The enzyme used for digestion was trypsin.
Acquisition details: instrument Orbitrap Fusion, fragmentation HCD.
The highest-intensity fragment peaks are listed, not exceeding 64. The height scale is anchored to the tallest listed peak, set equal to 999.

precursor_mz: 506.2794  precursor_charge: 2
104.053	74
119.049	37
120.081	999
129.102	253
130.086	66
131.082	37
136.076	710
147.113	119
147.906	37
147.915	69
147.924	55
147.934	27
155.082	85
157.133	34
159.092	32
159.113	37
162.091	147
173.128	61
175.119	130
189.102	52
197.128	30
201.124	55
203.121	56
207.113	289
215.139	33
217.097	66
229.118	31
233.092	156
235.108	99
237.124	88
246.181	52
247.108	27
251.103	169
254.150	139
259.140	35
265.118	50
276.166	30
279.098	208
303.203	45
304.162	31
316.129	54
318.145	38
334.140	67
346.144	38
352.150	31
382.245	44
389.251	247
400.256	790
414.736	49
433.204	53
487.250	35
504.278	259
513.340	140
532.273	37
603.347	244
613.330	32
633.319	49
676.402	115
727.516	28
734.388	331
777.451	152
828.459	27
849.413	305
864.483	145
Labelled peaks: 147.113 [y1]; 246.181 [y2]; 303.203 [y3]; 400.256 [y4]; 513.340 [y5]; 676.402 [y6]; 777.451 [y7]; 864.483 [y8]; 235.108 [b2]; 129.102 [y1-H2O]; 130.086 [y1-NH3]; 382.245 [y4-H2O]; 217.097 [b2-H2O]; 318.145 [b3-H2O]; 207.113 [a2]; 155.082 [internal-PG]; 237.124 [internal-TY-CO]; 247.108 [internal-TY-H2O]; 254.150 [internal-PGV]; 265.118 [internal-TY]; 334.140 [internal-STY-H2O]; 352.150 [internal-STY]; 120.081 [imm F]; 136.076 [imm Y]
Shortlist:
1. FSTYLPGVK 0.99
Molecular formula: C49H74N10O13
Calculated mass: 1010.5437 Da
Error: +0.6 ppm
Explained intensity: 57%
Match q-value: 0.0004
Measured neutral mass: 1010.544 Da
Residues the ladder does not order: none
Apparently also in the isolation window: YDMVDLTR/2 at m/z 506.74, with 175.119 [y1]; 276.166 [y2]; 279.098 [b2]; 389.251 [y3]; 504.278 [y4]; 603.347 [y5]; 734.388 [y6]; 849.413 [y7]